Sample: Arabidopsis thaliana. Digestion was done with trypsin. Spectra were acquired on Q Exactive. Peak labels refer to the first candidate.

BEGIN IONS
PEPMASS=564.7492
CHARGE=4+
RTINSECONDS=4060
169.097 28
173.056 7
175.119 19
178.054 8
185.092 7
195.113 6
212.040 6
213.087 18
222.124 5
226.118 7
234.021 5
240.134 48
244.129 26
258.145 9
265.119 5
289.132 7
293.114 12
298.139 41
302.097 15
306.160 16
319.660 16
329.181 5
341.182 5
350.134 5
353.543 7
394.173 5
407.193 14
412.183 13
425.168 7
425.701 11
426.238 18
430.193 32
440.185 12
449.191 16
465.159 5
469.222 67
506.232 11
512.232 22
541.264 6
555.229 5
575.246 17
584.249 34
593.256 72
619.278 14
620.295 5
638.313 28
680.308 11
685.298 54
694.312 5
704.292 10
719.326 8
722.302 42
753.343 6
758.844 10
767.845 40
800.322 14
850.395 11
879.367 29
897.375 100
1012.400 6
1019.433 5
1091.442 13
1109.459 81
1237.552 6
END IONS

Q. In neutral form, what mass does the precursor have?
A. Applying (m/z − 1.00728) × 4 yields 2254.968 Da.

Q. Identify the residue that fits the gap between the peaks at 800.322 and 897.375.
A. Observed 97.053, residue mass 97.053, matched to proline (P).

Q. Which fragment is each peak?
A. 169.097 int(PA), 173.056 int(DG), 175.119 y1, 185.092 int(PD-CO), 213.087 int(PD), 226.118 b2-H2O, 240.134 int(EK-H2O), 244.129 b2, 258.145 int(EK), 265.119 int(EY-CO), 289.132 y2-NH3, 293.114 int(EY), 298.139 int(EPA), 302.097 int(DGE), 306.160 y2, 329.181 int(AEK), 341.182 int(KPD), 350.134 int(GEY), 412.183 b4-H2O, 425.168 int(PDPD), 430.193 b4, 440.185 y7-H2O^2, 449.191 y7^2, 465.159 int(DGEY), 469.222 y3, 512.232 y13^3, 555.229 y9^2, 575.246 b5-H2O, 584.249 y4, 593.256 b5, 619.278 y10^2, 638.313 int(PAEKPD), 680.308 b12^2, 685.298 y5, 704.292 b6-H2O, 719.326 y12^2, 722.302 b6, 758.844 y13-H2O^2, 767.845 y13^2, 800.322 y6, 879.367 y7-H2O, 897.375 y7, 1012.400 y8, 1019.433 b9, 1091.442 y9-H2O, 1109.459 y9, 1237.552 y10

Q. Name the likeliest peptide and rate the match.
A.
1. KDGEYEPAEKPDPDTDYMR, high, 99%